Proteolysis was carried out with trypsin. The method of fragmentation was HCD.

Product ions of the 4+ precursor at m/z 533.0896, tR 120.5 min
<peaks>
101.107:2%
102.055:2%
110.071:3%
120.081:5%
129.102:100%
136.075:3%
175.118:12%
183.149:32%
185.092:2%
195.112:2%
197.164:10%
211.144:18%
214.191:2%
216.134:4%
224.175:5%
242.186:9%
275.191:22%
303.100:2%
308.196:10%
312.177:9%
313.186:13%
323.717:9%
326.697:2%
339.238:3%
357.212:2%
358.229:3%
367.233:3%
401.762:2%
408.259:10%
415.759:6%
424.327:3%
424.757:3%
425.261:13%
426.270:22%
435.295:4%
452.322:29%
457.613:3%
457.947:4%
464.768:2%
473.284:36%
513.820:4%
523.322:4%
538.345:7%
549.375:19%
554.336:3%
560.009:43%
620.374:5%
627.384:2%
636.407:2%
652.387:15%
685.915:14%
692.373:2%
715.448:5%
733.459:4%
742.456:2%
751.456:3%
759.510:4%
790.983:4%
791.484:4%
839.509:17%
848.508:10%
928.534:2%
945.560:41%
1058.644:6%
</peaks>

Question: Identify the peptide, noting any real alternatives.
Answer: {"KIPIPPLPSKLPPVNLIHR": "99%"}

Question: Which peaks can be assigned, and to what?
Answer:
a1: 101.107
Imm-H: 110.071
y1: 175.118
int IP-CO: 183.149
int PS: 185.092
int PP: 195.112
int IP: 211.144
a2: 214.191
int SK: 216.134
b2-H2O: 224.175
b2: 242.186
b5++: 275.191
int PIP: 308.196
y2: 312.177
int PSK: 313.186
b6++: 323.717
y5++: 326.697
b3: 339.238
a4: 424.327
y7++: 424.757
y3: 425.261
int LPSK: 426.270
b4-NH3: 435.295
b4: 452.322
y12+++: 457.613
y12+++ isotope: 457.947
y8-NH3++: 464.768
y8++: 473.284
int PLPSK: 523.322
y4: 538.345
b5: 549.375
y15+++: 560.009
int PPLPSK: 620.374
int PLPSKL: 636.407
y5: 652.387
y12++: 685.915
y13-H2O++: 733.459
y13++: 742.456
y6: 751.456
b7: 759.510
y14++: 790.983
y14++ isotope: 791.484
y15++: 839.509
y7: 848.508
y8-NH3: 928.534
y8: 945.560
y9: 1058.644